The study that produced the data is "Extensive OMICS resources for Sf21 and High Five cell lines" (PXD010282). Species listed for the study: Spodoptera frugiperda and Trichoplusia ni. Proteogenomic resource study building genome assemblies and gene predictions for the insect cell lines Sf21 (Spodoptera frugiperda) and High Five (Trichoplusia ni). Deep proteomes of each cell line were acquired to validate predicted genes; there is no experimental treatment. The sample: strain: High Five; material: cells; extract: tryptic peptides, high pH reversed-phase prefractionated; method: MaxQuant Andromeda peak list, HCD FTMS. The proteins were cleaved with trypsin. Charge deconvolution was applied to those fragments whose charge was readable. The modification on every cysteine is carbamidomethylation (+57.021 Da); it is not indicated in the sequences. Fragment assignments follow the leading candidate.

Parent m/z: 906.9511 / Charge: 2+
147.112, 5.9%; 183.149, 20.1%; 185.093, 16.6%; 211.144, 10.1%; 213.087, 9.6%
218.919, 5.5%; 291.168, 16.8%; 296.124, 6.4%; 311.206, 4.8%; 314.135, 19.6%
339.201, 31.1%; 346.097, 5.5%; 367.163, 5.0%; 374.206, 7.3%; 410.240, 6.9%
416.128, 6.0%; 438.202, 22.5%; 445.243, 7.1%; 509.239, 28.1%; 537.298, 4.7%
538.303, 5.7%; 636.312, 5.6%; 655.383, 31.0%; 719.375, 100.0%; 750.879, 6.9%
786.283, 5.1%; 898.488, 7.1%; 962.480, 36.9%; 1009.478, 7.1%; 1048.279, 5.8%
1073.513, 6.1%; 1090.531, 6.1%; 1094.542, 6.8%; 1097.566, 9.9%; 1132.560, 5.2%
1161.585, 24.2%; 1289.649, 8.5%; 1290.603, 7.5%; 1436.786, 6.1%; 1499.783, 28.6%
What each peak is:
147.112  y(1) +K
291.168  y(3) +SG
438.202  y(4) +M[+15.9949]
509.239  y(5) +A
719.375  y(7) +PI
962.480  y(9) +GW
1090.531  y(10) +Q
1161.585  y(11) +A
1289.649  y(12) +Q
1499.783  y(14) +PI
213.087  b(2) +DP
314.135  b(3) +T
1094.542  b(10)
374.206  y(4)-CH4SO
445.243  y(5)-CH4SO
655.383  y(7)-CH4SO
1073.513  y(10)-NH3
636.312  y(12)-H2O++
296.124  b(3)-H2O
185.093  a(2)
183.149  int PI-CO
211.144  int PI
339.201  int PIQ
410.240  int PIQA
538.303  int PIQAQ
First choice: DPTPIQAQGWPIAM[+15.9949]SGK
Confidence: 99%
Could also be: none
PTMs: oxidation on M14 | Chemical formula: C80H125N21O25S | Theoretical neutral mass: 1811.8876 Da | Matched intensity: 84% | Backbone bonds with an ion: 11 of 16 | Observed mass: 1811.888 Da | Residues the ladder does not order: D1-P2, P4-I5, G9-W10, P11-I12, S15-G16